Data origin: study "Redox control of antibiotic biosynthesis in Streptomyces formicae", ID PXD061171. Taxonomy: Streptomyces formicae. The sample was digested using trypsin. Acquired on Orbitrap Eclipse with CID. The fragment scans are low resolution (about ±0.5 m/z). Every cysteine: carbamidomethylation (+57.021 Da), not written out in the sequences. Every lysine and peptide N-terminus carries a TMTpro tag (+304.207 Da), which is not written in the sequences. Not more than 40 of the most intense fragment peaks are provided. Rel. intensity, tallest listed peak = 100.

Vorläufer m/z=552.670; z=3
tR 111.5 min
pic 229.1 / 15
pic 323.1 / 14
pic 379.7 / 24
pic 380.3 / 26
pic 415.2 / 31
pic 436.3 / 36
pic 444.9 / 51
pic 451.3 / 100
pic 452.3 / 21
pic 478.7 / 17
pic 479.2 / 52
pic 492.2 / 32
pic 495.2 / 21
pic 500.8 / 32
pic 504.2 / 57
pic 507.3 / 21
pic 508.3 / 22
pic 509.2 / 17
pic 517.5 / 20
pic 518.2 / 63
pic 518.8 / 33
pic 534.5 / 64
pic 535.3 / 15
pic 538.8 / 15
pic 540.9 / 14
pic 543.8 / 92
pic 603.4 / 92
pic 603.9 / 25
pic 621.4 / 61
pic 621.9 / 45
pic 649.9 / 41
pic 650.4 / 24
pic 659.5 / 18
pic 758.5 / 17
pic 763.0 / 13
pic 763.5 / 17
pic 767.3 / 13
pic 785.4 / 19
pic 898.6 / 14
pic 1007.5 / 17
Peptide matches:
- AVLAVIEQIGPEL (confidence 85%)
Mods: only the fixed ones; Formula: C70[13C]7H131N15[15N]2O22; Backbone bonds with an ion: 7 of 12; From protein: Enolase (eno, A0ABY3WSE9); Protein positions: 67-79; Protein's organism: Streptomyces formicae; Precursor neutral mass: 1654.988 Da; Peptide ends: one end was not made by the enzyme
Assignments:
415.2,y4
785.4,y7
898.6,y8
659.5,b4
758.5,b5
436.3,b6++
500.8,b7++
621.4,b9++
649.9,b10++
763.0,b12++